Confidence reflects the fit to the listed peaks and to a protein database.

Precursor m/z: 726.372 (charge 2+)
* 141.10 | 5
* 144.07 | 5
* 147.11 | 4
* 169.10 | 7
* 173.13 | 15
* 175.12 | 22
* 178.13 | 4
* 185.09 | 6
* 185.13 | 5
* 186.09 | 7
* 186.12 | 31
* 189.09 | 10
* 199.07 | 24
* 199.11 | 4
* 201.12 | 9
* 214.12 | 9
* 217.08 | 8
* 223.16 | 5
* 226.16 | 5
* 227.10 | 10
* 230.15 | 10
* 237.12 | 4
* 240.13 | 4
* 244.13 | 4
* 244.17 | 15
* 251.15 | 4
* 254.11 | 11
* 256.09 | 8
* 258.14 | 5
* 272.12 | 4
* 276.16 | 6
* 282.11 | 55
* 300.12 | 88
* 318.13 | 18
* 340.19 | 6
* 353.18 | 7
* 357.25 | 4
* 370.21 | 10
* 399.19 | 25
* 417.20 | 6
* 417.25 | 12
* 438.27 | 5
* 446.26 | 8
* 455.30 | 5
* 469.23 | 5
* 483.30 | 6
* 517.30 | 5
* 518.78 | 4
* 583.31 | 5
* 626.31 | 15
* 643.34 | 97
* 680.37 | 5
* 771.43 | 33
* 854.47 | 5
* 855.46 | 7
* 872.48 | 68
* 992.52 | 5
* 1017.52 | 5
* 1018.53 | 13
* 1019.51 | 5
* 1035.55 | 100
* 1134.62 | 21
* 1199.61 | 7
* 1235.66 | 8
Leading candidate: DTTVYTKPEIER
Chance of being right: 0.99
Modified residues: none; Theoretical neutral mass: 1450.7304 Da; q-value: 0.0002; Source protein: 3-isopropylmalate dehydrogenase (MMYC01_207735, A0A175VWJ3); Residues: 157-168; Observed mass: 1450.729 Da
Peaks accounted for:
internal TV-CO	173.13
y1	175.12
a2	189.09
b2-H2O	199.07
internal PE-CO	199.11
internal TV	201.12
b2	217.08
internal KP	226.16
internal PE	227.10
internal TK	230.15
b3-H2O	300.12
b3	318.13
internal PEI	340.19
b4-H2O	399.19
b4	417.20
y3	417.25
y5-NH3	626.31
y5	643.34
y6	771.43
y7-H2O	854.47
y7-NH3	855.46
y7	872.48
y8-NH3	1018.53
y8	1035.55
y9	1134.62
y10	1235.66

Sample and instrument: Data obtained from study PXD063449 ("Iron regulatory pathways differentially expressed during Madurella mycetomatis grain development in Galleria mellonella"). The origin of the sample is Madurella mycetomatis. Experimental condition: strain: MM55; material: mycelia; treatment: iron limitation; time: 7 days; medium: iron-deplete yeast nitrogen base with glucose and glutamine, pH 6.5; extract: SDS lysate, FASP tryptic digest. The proteins had been digested by trypsin. These are HCD spectra acquired on Q Exactive.